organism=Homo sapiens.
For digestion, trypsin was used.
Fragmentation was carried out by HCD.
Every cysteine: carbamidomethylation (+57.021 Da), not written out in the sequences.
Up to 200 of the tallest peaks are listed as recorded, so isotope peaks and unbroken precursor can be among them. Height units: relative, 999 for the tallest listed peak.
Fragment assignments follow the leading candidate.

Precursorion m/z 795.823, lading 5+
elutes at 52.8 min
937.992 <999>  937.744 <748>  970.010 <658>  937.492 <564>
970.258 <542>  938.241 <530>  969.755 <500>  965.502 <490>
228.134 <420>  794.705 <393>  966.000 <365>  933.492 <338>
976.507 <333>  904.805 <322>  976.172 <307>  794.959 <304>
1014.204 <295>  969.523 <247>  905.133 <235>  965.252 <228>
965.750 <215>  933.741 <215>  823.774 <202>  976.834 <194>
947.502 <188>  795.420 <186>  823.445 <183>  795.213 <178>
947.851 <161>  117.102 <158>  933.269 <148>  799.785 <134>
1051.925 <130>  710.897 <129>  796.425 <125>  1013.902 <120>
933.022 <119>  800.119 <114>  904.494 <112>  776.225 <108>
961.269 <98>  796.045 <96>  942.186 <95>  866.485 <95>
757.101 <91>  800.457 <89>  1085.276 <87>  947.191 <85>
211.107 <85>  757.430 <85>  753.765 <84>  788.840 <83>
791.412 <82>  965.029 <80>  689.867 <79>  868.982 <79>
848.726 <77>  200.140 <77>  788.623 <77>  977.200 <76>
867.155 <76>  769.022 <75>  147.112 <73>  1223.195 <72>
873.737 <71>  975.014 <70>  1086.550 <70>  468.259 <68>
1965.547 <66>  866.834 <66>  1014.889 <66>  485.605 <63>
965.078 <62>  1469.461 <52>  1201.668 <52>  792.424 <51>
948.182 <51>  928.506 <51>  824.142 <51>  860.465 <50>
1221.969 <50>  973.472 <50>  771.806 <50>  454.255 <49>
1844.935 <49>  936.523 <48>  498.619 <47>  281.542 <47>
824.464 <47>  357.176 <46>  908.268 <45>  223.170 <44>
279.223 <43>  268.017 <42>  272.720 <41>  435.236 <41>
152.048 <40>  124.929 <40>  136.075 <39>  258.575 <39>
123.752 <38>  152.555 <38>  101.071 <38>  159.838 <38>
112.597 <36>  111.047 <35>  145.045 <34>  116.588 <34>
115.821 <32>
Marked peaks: 101.071 imm. Q, 147.112 y1, 200.140 a2, 211.107 b2-NH3, 228.134 b2, 357.176 b3, 710.897 y12^2, 823.445 y22^3, 823.774 y22^3 iso1, 976.172 y26^3, 976.507 y26^3 iso1, 976.834 y26^3 iso2
Best hit: VQEQVHTLLSQDQAQAARLPPQDFLDRLSSLDNLK as its M+1 isotope (55%)
Neutral mass: 3974.079 Da (M+1 peak)